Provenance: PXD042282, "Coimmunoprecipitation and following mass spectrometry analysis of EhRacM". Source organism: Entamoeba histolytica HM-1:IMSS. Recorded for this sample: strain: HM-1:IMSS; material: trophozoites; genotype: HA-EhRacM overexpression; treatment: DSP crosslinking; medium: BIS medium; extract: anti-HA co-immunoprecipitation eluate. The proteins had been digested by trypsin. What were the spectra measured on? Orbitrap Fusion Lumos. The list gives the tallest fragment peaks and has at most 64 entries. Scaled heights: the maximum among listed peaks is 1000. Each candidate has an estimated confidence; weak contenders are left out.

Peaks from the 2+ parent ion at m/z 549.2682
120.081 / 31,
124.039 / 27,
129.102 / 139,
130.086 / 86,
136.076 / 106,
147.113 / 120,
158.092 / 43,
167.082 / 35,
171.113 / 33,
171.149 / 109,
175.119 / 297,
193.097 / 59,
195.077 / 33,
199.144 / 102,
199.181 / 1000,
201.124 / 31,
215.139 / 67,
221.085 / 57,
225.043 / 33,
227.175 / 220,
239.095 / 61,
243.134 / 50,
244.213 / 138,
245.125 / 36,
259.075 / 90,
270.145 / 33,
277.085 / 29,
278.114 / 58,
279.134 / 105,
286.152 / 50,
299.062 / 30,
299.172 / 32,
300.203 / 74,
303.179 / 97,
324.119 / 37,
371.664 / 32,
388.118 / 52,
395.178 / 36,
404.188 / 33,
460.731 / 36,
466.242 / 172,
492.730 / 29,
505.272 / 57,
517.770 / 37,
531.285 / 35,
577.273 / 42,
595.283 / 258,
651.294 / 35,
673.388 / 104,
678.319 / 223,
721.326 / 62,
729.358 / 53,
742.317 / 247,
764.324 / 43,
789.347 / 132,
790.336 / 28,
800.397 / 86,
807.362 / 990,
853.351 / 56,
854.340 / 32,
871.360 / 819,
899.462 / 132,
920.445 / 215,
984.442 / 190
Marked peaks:
175.119 y1 +R
303.179 y2 +Q
466.242 y3 +Y
595.283 y4 +E
742.317 y5 +M(ox)
371.664 y5 2+
871.360 y6 +E
984.442 y7 +I
492.730 y7 2+
227.175 b2 +II
158.092 y1-NH3
286.152 y2-NH3
577.273 y4-H2O
678.319 y5-CH4SO
807.362 y6-CH4SO
853.351 y6-H2O
854.340 y6-NH3
920.445 y7-CH4SO
460.731 y7-CH4SO 2+
199.181 a2
215.139 int IE-CO
243.134 int IE
259.075 int EM(ox)-H2O
277.085 int EM(ox)
136.076 Imm-Y
Peptide call: IIEM(ox)EYQR
P(correct): 99%
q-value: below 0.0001
Source protein: Alanine--tRNA ligase (EHI_198790, C4LWS5)
Location: 441-448
Order not shown by the fragments: none